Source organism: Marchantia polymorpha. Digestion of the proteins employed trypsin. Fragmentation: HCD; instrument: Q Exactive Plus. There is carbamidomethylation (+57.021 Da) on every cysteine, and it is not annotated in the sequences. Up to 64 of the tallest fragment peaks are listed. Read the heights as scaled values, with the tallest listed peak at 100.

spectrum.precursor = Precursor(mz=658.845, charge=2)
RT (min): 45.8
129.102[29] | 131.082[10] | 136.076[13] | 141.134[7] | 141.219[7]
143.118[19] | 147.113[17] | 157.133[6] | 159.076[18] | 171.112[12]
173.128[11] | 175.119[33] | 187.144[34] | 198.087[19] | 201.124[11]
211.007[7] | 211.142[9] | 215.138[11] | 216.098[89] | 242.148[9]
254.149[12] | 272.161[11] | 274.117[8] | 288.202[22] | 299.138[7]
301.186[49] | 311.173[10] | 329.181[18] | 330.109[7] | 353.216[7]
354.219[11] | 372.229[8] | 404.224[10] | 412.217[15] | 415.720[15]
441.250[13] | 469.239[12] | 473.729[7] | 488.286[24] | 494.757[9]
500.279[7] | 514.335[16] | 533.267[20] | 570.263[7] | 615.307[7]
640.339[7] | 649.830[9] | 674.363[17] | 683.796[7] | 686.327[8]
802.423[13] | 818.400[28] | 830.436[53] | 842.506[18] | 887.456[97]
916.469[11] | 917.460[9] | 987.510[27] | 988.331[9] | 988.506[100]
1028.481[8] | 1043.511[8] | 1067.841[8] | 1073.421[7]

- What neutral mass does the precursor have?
  In daltons, 1315.675, from (m/z − 1.00728) × 2.

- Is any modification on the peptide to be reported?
  None.

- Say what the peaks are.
  131.082 [a(2)]; 143.118 [internal GL-CO]; 159.076 [b(2)]; 171.112 [internal GL]; 173.128 [internal SI-CO]; 175.119 [y(1)]; 187.144 [internal LT-CO]; 198.087 [b(3)-H2O]; 201.124 [internal SI]; 215.138 [internal LT]; 216.098 [b(3)]; 254.149 [internal GLT-H2O]; 272.161 [internal GLT]; 301.186 [a(4)]; 311.173 [b(4)-H2O]; 329.181 [b(4)]; 404.224 [y(3)]; 412.217 [b(5)-H2O]; 415.720 [y(7)++]; 469.239 [b(6)-H2O]; 494.757 [y(9)++]; 533.267 [y(4)]; 830.436 [y(7)]; 887.456 [y(8)]; 988.506 [y(9)]

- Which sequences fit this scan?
  * TGGLTGPSIETQR (99%)

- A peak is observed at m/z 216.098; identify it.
  The peak at m/z 216.098 is b(3): the first 3 residues (TGG), charge 1+.